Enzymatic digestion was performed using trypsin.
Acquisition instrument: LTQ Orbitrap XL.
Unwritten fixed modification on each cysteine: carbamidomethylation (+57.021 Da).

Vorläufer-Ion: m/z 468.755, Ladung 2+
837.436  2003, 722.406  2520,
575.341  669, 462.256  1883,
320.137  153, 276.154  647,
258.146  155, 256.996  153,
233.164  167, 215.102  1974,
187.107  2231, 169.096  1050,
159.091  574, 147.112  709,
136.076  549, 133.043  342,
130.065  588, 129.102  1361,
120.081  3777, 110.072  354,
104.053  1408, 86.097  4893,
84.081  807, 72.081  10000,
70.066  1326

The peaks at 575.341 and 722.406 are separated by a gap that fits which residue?
Between the peaks lies a gap of 147.065, matching phenylalanine (F), for which the residue mass is 147.068.

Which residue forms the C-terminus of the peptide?
Lysine, i.e. K.

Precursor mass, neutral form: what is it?
Take the m/z, subtract 1.00728, multiply what remains by 2, and you get 935.495 Da.

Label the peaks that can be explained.
147.112: y1 +K; 276.154: y2 +E; 462.256: y4 +SV; 575.341: y5 +L; 722.406: y6 +F; 837.436: y7 +D; 215.102: b2 +VD; 129.102: y1-H2O; 258.146: y2-H2O; 187.107: a2; 72.081: immonium V; 84.081: immonium K-NH3; 86.097: immonium L/I; 120.081: immonium F

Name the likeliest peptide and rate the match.
VDFLSVEK (99%)

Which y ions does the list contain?
y1, y2, y4, y5, y6 and y7.

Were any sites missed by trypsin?
No, none.

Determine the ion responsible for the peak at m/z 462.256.
At m/z 462.256: y4, corresponding to the last 4 residues (SVEK), charge 1+.

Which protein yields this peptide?
Sulfate ABC transporter (sbp-I, Q88EZ5), residues 299 to 306.